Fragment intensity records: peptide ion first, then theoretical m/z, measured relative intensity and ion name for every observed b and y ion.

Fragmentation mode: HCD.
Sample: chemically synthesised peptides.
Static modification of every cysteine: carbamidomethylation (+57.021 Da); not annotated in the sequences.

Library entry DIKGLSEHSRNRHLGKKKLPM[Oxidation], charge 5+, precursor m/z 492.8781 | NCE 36
- 166.053[40] = y(1)
- 229.118[17] = b(2)
- 263.106[100] = y(2)
- 316.694[8] = y(5)++
- 376.190[8] = y(3)
- 465.248[6] = b(12)+++
- 504.285[10] = y(4)
- 527.644[4] = y(13)+++
- 573.330[19] = y(14)+++
- 610.334[6] = b(16)+++
- 614.351[6] = b(6)
- 616.344[12] = y(15)+++
- 632.380[6] = y(5)
- 645.355[77] = y(16)+++
- 683.050[6] = y(17)+++
- 695.731[6] = b(18)+++
- 697.368[2] = b(12)++
- 702.057[48] = y(18)+++
- 733.426[4] = b(19)+++
- 744.755[2] = y(19)+++

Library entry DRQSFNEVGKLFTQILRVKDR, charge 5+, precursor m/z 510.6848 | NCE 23
- 175.119[2] = y(1)
- 244.117[2] = b(4)++
- 272.135[2] = b(2)
- 317.651[6] = b(5)++
- 343.217[2] = y(8)+++
- 374.672[12] = b(6)++
- 376.900[3] = y(9)+++
- 393.751[7] = y(6)++
- 400.194[5] = b(3)
- 439.194[22] = b(7)++
- 450.293[14] = y(7)++
- 487.226[31] = b(4)
- 488.728[6] = b(8)++
- 506.316[3] = y(12)+++
- 514.322[14] = y(8)++
- 517.309[1] = y(4)
- 525.323[100] = y(13)+++
- 558.346[90] = y(14)+++
- 564.846[8] = y(9)++
- 601.360[61] = y(15)+++
- 634.294[20] = b(5)
- 637.828[3] = b(11)++
- 638.380[4] = y(10)++
- 639.374[93] = y(16)+++
- 688.397[2] = y(17)+++
- 694.922[6] = y(11)++
- 711.362[2] = b(12)++
- 748.337[7] = b(6)
- 787.480[2] = y(13)++
- 877.380[7] = b(7)

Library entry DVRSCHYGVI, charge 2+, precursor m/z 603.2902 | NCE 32
- 132.102[5] = y(1)
- 215.103[1] = b(2)
- 231.170[5] = y(2)
- 371.204[2] = b(3)
- 378.166[37] = b(6)++
- 451.255[2] = y(4)
- 459.698[25] = b(7)++
- 488.209[100] = b(8)++
- 537.743[27] = b(9)++
- 545.777[9] = y(9)++
- 618.266[6] = b(5)
- 755.325[24] = b(6)
- 918.389[2] = b(7)
- 975.410[3] = b(8)

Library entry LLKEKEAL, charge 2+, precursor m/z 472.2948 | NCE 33
- 132.102[35] = y(1)
- 203.139[18] = y(2)
- 227.175[15] = b(2)
- 332.182[2] = y(3)
- 355.270[1] = b(3)
- 359.211[31] = y(6)++
- 371.229[7] = b(6)++
- 406.747[7] = b(7)++
- 415.753[32] = y(7)++
- 460.277[21] = y(4)
- 484.313[7] = b(4)
- 589.319[31] = y(5)
- 612.408[2] = b(5)
- 717.414[100] = y(6)
- 741.451[5] = b(6)
- 812.488[9] = b(7)
- 830.498[25] = y(7)

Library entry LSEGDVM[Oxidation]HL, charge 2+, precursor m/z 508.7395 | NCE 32
- 132.102[4] = y(1)
- 201.123[53] = b(2)
- 258.136[2] = y(4)++
- 269.161[100] = y(2)
- 315.649[3] = y(5)++
- 344.160[2] = y(6)++
- 387.187[2] = b(4)
- 408.681[1] = y(7)++
- 416.196[55] = y(3)
- 443.192[2] = b(8)++
- 502.214[2] = b(5)
- 515.265[23] = y(4)
- 630.292[11] = y(5)
- 687.313[63] = y(6)
- 816.356[35] = y(7)
- 885.377[11] = b(8)
- 903.388[59] = y(8)

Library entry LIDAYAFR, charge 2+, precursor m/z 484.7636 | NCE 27
- 175.119[2] = y(1)
- 227.175[13] = b(2)
- 322.187[1] = y(2)
- 342.202[6] = b(3)
- 393.224[5] = y(3)
- 556.288[10] = y(4)
- 627.325[15] = y(5)
- 742.352[100] = y(6)
- 855.436[9] = y(7)